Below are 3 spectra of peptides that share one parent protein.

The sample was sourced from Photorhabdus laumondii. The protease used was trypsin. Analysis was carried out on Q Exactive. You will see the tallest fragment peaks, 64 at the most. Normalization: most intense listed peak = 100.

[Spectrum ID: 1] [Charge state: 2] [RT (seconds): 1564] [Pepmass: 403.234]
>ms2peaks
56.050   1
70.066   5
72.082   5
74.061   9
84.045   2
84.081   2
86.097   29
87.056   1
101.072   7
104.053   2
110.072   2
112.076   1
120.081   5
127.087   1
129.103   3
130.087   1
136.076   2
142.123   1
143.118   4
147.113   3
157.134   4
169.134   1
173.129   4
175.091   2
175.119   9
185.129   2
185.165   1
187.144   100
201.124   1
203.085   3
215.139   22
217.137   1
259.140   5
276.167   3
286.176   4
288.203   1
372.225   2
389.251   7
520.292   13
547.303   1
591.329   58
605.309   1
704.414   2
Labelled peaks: 74.061 (a1) | 86.097 (Imm-L/I) | 104.053 (Imm-M) | 157.134 (internal LA-28) | 175.091 (internal AM-28) | 175.119 (y1) | 185.129 (internal LA) | 187.144 (a2) | 203.085 (internal AM) | 215.139 (b2) | 259.140 (y2-17) | 276.167 (y2) | 286.176 (b3) | 372.225 (y3-17) | 389.251 (y3) | 520.292 (y4) | 591.329 (y5) | 704.414 (y6)
Candidate sequences:
1) TLAMITR | 99%

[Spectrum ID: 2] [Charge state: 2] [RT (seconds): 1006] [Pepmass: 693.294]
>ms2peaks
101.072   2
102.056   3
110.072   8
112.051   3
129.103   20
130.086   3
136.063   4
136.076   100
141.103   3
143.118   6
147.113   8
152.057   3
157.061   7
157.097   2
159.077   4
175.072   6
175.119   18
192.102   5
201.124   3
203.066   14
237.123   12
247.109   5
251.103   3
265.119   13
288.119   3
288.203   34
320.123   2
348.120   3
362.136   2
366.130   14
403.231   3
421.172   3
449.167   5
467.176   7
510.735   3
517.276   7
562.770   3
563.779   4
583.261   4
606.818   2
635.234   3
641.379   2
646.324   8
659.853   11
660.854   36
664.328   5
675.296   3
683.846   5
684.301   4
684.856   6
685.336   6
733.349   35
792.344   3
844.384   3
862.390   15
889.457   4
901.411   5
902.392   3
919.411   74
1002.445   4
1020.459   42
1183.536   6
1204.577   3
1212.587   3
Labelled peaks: 102.056 (Imm-E) | 136.076 (Imm-Y) | 159.077 (internal TG) | 175.072 (a2) | 175.119 (y1) | 203.066 (b2) | 237.123 (internal YT-28) | 247.109 (internal YT-18) | 265.119 (internal YT) | 288.119 (internal TGE) | 288.203 (y2) | 348.120 (b3-18) | 366.130 (b3) | 403.231 (y3) | 449.167 (b4-18) | 467.176 (b4) | 510.735 (y9^2+) | 517.276 (y4) | 583.261 (y10-18^2+) | 635.234 (b6-18) | 733.349 (y6) | 844.384 (y7-18) | 862.390 (y7) | 902.392 (y8-17) | 919.411 (y8) | 1002.445 (y9-18) | 1020.459 (y9)
Candidate sequences:
1) SDYTGESENDIR | 99%

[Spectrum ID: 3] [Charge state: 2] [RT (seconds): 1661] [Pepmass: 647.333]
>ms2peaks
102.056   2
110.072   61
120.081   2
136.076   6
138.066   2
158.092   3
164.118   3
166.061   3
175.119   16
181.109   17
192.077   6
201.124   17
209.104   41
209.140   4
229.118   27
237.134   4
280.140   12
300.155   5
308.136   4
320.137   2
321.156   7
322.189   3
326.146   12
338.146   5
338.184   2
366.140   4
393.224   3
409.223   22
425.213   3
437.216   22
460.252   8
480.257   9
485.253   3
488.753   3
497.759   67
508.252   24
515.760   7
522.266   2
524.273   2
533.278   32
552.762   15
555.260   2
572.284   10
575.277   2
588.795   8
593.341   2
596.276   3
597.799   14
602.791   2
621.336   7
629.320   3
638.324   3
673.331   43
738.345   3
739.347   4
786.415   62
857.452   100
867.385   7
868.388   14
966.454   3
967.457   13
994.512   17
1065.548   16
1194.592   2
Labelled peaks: 102.056 (Imm-E) | 110.072 (Imm-H) | 120.081 (Imm-F) | 136.076 (Imm-Y) | 158.092 (y1-17) | 175.119 (y1) | 181.109 (internal AH-28) | 201.124 (a2) | 209.104 (internal AH) | 229.118 (b2) | 280.140 (internal AHA) | 300.155 (b3) | 320.137 (internal EAH-18) | 321.156 (y2-17) | 322.189 (internal HAI) | 338.146 (internal EAH) | 338.184 (y2) | 393.224 (internal AHAI) | 409.223 (a4) | 437.216 (b4) | 480.257 (a5) | 485.253 (y3) | 488.753 (y8-18^2+) | 497.759 (y8^2+) | 508.252 (b5) | 524.273 (y9-18^2+) | 533.278 (y9^2+) | 555.260 (y4-17) | 572.284 (y4) | 588.795 (y10-18^2+) | 593.341 (a6) | 597.799 (y10^2+) | 621.336 (b6) | 638.324 (prec-18^2+) | 673.331 (y5) | 786.415 (y6) | 857.452 (y7) | 994.512 (y8) | 1065.548 (y9) | 1194.592 (y10)
Candidate sequences:
1) VEAHAITSFYR | 99%

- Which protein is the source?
  Molecular chaperone (GPY51_08460, A0A6L9JI39).

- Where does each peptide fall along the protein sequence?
  SDYTGESENDIR (80-91), VEAHAITSFYR (150-160), TLAMITR (161-167).

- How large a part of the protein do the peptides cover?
  Sequence coverage is 17% (30 of 179 residues).